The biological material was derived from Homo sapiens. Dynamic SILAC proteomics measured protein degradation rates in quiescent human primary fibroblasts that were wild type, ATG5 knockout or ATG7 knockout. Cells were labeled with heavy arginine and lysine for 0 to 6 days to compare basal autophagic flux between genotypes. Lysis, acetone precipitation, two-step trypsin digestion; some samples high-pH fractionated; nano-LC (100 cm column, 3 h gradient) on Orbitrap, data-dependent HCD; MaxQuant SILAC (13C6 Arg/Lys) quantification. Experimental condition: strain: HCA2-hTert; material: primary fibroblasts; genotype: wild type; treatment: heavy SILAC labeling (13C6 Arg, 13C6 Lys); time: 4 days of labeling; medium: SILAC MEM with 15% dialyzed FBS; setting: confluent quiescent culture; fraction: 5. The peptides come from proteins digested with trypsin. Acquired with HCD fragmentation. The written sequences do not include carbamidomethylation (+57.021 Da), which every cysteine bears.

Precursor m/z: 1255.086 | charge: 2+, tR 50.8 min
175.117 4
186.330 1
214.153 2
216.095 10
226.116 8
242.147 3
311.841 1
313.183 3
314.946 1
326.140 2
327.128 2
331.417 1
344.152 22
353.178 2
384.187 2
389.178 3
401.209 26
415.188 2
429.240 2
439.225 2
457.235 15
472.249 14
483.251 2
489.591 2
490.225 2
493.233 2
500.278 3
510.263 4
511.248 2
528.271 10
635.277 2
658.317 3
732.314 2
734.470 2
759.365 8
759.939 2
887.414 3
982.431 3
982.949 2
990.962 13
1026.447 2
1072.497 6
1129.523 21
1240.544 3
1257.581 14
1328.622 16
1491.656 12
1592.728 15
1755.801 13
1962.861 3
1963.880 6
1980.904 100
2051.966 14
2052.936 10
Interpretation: SQQLAPQYTYAQGGQQTWAPER with an M+1 precursor - 90%
Elemental formula: C110H162N32O36
Intensity explained: 84%
Cleavages seen: 15 of 21
Protein's organism: Homo sapiens
Order not shown by the fragments: S1-Q2, P6-Q7, T9-Y10, G14-Q16, P20-E21
Explained peaks: 175.117 y1, 214.153 internal QL-CO, 216.095 b2, 226.116 internal PQ, 242.147 internal QL, 313.183 internal QLA, 326.140 b3-H2O, 327.128 b3-NH3, 344.152 b3, 384.187 y3-NH3, 389.178 internal PQY, 401.209 y3, 415.188 internal GQQT, 429.240 a4, 439.225 b4-H2O, 457.235 b4, 472.249 y4, 490.225 internal PQYT, 500.278 a5, 510.263 b5-H2O, 511.248 b5-NH3, 528.271 b5, 658.317 y5, 759.365 y6, 982.431 y17-NH3²⁺, 990.962 y17²⁺, 1072.497 y9, 1129.523 y10, 1240.544 y11-NH3, 1257.581 y11, 1328.622 y12, 1592.728 y14, 1755.801 y15, 1963.880 y17-NH3, 1980.904 y17